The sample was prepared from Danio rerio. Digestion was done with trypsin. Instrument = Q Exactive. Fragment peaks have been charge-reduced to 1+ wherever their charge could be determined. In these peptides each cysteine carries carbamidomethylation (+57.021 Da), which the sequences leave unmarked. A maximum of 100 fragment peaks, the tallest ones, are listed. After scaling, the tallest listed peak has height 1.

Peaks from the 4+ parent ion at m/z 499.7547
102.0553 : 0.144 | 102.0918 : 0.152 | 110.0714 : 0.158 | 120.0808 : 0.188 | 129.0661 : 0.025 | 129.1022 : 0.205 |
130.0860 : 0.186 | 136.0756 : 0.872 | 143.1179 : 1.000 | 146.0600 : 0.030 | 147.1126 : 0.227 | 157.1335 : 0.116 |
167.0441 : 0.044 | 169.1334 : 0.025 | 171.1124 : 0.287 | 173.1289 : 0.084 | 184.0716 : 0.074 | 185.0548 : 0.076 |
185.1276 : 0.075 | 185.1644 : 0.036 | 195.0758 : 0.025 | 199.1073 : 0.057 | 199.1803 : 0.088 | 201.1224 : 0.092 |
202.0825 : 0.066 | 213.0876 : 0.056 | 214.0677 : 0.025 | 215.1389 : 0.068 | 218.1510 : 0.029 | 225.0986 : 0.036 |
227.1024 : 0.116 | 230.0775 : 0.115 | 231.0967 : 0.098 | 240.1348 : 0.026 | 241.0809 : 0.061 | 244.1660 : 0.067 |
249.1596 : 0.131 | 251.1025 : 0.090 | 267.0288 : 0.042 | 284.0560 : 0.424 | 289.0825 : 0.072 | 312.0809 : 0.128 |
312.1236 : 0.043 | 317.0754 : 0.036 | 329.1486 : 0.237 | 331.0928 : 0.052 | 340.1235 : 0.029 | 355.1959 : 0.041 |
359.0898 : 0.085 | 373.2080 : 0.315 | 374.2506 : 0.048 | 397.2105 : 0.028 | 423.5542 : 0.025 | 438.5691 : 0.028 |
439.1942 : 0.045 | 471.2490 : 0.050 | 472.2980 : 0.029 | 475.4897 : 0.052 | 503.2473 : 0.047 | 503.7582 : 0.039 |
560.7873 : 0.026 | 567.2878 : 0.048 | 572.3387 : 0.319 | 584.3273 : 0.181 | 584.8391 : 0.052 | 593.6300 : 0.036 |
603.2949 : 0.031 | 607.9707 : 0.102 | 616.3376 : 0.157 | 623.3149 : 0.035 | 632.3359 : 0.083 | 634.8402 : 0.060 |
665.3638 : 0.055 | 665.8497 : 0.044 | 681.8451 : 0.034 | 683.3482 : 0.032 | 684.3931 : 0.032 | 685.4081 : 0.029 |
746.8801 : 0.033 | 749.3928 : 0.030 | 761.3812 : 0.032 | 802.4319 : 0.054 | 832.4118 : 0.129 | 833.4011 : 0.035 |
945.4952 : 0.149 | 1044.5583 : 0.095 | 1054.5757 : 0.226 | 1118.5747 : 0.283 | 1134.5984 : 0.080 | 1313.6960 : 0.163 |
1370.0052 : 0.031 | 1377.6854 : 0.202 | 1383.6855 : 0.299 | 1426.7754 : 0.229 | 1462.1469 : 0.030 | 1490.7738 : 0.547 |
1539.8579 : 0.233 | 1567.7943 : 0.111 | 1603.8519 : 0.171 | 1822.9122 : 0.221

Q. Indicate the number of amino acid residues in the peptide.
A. It has 18 residues.

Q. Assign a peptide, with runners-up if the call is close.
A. GIEEAIDSHVIAEEEARK, 98%

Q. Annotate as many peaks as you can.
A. immonium E at 102.0553; immonium H at 110.0714; y1-H2O at 129.1022; y1-NH3 at 130.0860; a2 at 143.1179; y1 at 147.1126; b2 at 171.1124; internal-DSH at 340.1235; y3 at 374.2506; y11+++ at 423.5542; internal-DSHV at 439.1942; y5 at 632.3359; y11++ at 634.8402; y12-H2O++ at 683.3482; y6 at 761.3812; y7 at 832.4118; y8 at 945.4952; y9 at 1044.5583; y12 at 1383.6855; y14 at 1567.7943

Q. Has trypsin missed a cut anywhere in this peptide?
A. The count is 1, after R17.